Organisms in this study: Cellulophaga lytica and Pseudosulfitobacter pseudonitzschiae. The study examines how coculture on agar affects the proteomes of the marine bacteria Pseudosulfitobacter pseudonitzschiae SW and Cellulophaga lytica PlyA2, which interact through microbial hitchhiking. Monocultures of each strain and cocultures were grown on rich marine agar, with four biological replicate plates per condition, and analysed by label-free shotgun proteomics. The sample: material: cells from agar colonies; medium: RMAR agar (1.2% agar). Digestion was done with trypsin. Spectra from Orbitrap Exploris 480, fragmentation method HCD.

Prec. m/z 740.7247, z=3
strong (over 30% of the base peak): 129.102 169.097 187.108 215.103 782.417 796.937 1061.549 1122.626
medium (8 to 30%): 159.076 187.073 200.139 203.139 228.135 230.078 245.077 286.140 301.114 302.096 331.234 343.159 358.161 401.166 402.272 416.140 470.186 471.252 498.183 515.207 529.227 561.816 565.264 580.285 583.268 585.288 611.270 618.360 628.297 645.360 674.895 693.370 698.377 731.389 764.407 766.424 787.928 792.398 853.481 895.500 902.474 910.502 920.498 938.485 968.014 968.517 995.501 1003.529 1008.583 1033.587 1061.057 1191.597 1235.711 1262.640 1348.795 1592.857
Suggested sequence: VDADNIDELINLLHNEAKAI (almost certain)
Molecular formula: C96H158N26O34
Calculated mass: 2219.1434 Da
Share of listed intensity explained: 69%
Cleavages seen: 15 of 19
Source protein: Electron transfer flavoprotein subunit beta (Celly_1955, F0RD76)
Peptide ends: one end was not made by the enzyme
Identified fragments:
ion	m/z
b2	215.103
y14^2	796.937
a2	187.108
y10	1122.626
y7	782.417
IDE internal	358.161
AK internal	200.139
b5-17	498.183
y11	1235.711
y8	895.500
ADN internal	301.114
y18^2	1003.529
DE internal	245.077
DADN internal	416.140
y3	331.234
b3	286.140
b4	401.166
y17^2 13C	968.517
y6	645.360
y4	402.272
DA internal	187.073
y15^2	853.481
DN internal	230.078
b5	515.207
y2	203.139
y17^2	968.014
DAD internal	302.096
y14	1592.857
y16^2	910.502
y11^2	618.360
y10^2	561.816
NI internal	228.135
y9	1008.583
y12^2	674.895
y12	1348.795
b6	628.297
y14-18^2	787.928
y7-18	764.407
DNI internal	343.159
DA-28 internal	159.076
b6-17	611.270